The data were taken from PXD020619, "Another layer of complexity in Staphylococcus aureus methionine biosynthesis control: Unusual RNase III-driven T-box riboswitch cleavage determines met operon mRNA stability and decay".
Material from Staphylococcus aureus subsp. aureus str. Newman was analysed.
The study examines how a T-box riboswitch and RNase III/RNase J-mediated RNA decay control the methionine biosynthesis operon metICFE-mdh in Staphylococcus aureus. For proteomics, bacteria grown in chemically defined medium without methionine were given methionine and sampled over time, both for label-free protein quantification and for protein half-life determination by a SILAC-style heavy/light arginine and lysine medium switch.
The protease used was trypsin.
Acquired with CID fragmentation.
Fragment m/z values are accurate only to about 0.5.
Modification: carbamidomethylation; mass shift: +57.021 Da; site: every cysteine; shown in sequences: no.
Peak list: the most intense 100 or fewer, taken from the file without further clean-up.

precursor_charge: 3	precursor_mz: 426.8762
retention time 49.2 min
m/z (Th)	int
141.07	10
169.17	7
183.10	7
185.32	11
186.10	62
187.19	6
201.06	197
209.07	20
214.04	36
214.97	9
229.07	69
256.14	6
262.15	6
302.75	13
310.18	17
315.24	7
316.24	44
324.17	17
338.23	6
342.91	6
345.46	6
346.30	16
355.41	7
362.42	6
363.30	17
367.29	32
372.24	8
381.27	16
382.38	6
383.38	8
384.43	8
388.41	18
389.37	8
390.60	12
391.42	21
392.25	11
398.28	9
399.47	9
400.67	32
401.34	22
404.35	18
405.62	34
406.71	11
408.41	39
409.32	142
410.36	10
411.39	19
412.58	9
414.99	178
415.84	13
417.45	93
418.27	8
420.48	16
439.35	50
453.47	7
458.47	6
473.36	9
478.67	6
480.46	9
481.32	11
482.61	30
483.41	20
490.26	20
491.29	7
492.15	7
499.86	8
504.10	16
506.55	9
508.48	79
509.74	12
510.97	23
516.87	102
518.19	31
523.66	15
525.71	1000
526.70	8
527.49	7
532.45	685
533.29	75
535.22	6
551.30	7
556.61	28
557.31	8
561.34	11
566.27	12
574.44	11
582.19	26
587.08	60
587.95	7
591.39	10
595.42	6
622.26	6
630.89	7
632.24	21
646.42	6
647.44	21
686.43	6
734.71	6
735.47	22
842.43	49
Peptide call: DIAHPINSDMR(+10) (confidence 0.99)
PTMs: a heavy SILAC label on R11
Formula: C46[13C]6H85N13[15N]4O18S
Calculated mass: 1277.6062 Da
Precursor error: +0.5 ppm
Matched intensity: 42%
Protein match: Putative septation protein SpoVG (spoVG, A6QEF1)
Taxon: Staphylococcus aureus
Neutral mass: 1277.607 Da
Fragment matches:
y_2 +MR(+10)	316.24
y_4 +SD	518.19
y_5 +N	632.24
y_7 +PI	842.43
y_9++ +AH	525.71
b_2 +DI	229.07
b_6	647.44
y_9-H2O++	516.87
a_2	201.06
a_4	409.32